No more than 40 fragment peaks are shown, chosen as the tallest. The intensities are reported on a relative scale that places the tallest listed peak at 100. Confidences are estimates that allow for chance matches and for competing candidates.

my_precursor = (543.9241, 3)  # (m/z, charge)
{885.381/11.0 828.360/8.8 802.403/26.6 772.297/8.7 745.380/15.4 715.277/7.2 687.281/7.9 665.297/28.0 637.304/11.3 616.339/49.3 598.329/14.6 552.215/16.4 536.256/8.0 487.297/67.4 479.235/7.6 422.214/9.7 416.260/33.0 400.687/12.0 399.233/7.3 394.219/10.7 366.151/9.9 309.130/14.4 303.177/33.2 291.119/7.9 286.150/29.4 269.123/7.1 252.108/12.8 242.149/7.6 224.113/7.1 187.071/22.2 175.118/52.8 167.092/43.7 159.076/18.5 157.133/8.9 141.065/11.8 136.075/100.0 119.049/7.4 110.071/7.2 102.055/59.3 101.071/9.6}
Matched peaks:
imm Q 101.071
imm E 102.055
imm H 110.071
imm Y 136.075
internal GE-CO 159.076
y1 175.118
internal GE 187.071
internal LQ 242.149
internal GGH 252.108
y2-NH3 286.150
y2 303.177
internal GGHG 309.130
a4 394.219
y3-NH3 399.233
y3 416.260
b4 422.214
b5 479.235
y4 487.297
b6 536.256
y5-H2O 598.329
y5 616.339
a7 637.304
b7 665.297
y6 745.380
y7 802.403
b8 828.360
b9 885.381
Proposed peptide: [Carbamidomethyl]-IGGHGGEYGEEALQR, probability 0.65 or IGGH[Carbamidomethyl]GGEYGEEALQR, probability 0.05
These differ only in where the modification sits.
Measured neutral mass: 1628.750 Da

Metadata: Taxon: Rattus norvegicus. Scent marks, urine or clitoral gland extracts diluted in 25 mM ammonium bicarbonate, in-solution trypsin digestion; nanoLC C18 (50 cm) 3-40% acetonitrile gradient, Q Exactive or Q Exactive HF, DDA top-10 HCD, label-free quantification. The sample: method: nanoLC-MS/MS, data-dependent acquisition, label-free. enzyme=trypsin.